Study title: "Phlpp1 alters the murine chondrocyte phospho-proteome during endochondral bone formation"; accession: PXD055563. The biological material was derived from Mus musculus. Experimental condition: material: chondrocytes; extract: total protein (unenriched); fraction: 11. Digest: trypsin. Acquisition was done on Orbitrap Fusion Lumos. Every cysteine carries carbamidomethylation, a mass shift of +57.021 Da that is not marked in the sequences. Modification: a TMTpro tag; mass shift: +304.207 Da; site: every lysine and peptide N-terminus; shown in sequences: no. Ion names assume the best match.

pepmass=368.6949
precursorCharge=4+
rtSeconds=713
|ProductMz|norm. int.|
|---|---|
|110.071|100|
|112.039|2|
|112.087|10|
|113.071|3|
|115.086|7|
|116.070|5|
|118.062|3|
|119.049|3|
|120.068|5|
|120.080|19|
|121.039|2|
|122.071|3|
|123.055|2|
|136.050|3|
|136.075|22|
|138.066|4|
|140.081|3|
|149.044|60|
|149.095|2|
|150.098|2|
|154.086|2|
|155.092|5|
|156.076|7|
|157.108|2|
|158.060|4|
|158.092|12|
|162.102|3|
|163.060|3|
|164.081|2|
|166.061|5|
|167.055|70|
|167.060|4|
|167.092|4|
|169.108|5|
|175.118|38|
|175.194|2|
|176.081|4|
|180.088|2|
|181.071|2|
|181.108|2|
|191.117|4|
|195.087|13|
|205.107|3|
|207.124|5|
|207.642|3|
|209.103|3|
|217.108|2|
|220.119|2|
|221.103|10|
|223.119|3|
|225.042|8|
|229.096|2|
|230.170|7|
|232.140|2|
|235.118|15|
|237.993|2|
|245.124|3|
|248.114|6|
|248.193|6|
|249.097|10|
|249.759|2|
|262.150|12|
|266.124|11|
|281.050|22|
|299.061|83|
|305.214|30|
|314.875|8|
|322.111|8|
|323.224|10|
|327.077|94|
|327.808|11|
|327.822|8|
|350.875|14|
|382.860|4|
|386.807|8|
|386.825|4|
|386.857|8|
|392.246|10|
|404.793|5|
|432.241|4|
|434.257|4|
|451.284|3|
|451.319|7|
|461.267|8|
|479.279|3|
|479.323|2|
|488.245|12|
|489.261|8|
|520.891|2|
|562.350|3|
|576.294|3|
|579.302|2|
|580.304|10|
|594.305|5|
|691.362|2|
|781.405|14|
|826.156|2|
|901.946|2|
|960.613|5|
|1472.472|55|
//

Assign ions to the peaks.
110.071 is immonium H, 112.087 is immonium R-NH3, 157.108 is y1-H2O, 158.092 is y1-NH3, 175.118 is y1, 245.124 is y2-NH3, 262.150 is y2, 305.214 is cleaved tag, 392.246 is b1, 451.284 is a2, 461.267 is b2-H2O, 479.279 is b2, 488.245 is y4, 576.294 is b3-H2O, 594.305 is b3, 691.362 is b4, 781.405 is y6

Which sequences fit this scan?
SSDPHRPESR
Match confidence: very strong, 99%
Other candidates: none in contention

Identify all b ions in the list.
b1, b2, b3 and b4.